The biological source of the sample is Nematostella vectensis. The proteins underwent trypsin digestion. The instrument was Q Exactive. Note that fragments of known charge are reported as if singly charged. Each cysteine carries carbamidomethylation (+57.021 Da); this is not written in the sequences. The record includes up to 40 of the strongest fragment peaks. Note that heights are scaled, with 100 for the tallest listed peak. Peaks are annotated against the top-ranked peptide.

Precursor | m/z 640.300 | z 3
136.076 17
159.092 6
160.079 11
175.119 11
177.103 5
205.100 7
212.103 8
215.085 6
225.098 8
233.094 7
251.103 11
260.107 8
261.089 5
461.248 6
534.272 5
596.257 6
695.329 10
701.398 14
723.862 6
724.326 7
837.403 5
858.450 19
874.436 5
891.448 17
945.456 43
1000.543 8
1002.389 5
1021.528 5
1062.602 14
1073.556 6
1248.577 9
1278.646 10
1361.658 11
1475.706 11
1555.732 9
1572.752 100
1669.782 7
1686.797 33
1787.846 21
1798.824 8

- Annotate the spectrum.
  - y1, 175.119
- y6, 891.448
- y9, 1248.577
- y10, 1361.658
- y11, 1475.706
- y12, 1572.752
- y13, 1686.797
- y14, 1787.846
- b2, 233.094
- y12-NH3, 1555.732
- y13-NH3, 1669.782
- b2-H2O, 215.085
- a2, 205.100
- int(NP), 212.103
- int(SY), 251.103
- Y immonium, 136.076

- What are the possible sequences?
  MTNPNIQNDFSYYRR
Posterior probability: 99%

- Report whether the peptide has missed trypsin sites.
  It contains 1, located after R14.

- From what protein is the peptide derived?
  CYRIA/CYRIB Rac1 binding domain-containing protein (NEMVEDRAFT_v1g237060, A7SA43), residues 148 to 162.

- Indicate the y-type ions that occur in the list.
  y1, y6, y9, y10, y11, y12, y13 and y14.